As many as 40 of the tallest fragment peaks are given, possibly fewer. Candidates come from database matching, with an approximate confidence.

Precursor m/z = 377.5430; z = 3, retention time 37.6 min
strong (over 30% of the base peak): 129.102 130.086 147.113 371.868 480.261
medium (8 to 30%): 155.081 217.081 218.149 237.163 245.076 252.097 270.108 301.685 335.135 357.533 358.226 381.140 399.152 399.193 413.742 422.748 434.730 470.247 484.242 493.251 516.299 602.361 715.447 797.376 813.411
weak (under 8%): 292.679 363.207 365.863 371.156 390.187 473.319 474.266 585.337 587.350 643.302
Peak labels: y1-H2O = 129.102, prec-NH3^3 = 371.868, y1-NH3 = 130.086, y1 = 147.113, y8^2 = 480.261, b6-NH3^2 = 399.193, y6^2 = 358.226, y5 = 602.361, y6 = 715.447, int DE-CO = 217.081, y5^2 = 301.685, int DE = 245.076, b2-NH3 = 270.108, y7^2 = 422.748, b8-NH3^2 = 484.242, y2 = 218.149, y7-H2O^2 = 413.742, y4^2 = 237.163, b6-NH3 = 797.376, b3-NH3 = 399.152, y5-NH3 = 585.337, y5-H2O^2 = 292.679, y4 = 473.319
Proposed sequence: [Carbamyl]-KDELERVAK
ID confidence: 85%
Alternatives: none in contention
Modified residues: carbamylation on the N-terminus
Molecular formula: C47H83N15O17
Precursor error: -1.7 ppm
Bond coverage: 7 of 8
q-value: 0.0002
Protein: Ribosomal protein S5 (LOC113492600, Q4VM05)
Residues: 208-216
Precursor neutral mass: 1129.607 Da

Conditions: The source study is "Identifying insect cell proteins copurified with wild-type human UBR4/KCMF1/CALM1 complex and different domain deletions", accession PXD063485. The sample originates from Trichoplusia ni. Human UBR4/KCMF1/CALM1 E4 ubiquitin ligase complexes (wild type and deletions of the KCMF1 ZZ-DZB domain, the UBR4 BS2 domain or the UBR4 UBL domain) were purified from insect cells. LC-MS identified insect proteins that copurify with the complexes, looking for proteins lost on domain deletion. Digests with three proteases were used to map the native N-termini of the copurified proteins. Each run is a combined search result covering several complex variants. Sample details: strain: High Five cells; material: purified recombinant human UBR4/KCMF1/CALM1 complex with copurified insect proteins; extract: HisTrap affinity and size-exclusion purification. The enzyme used for digestion was trypsin. Spectra were acquired by HCD fragmentation; the instrument was Orbitrap Exploris 480.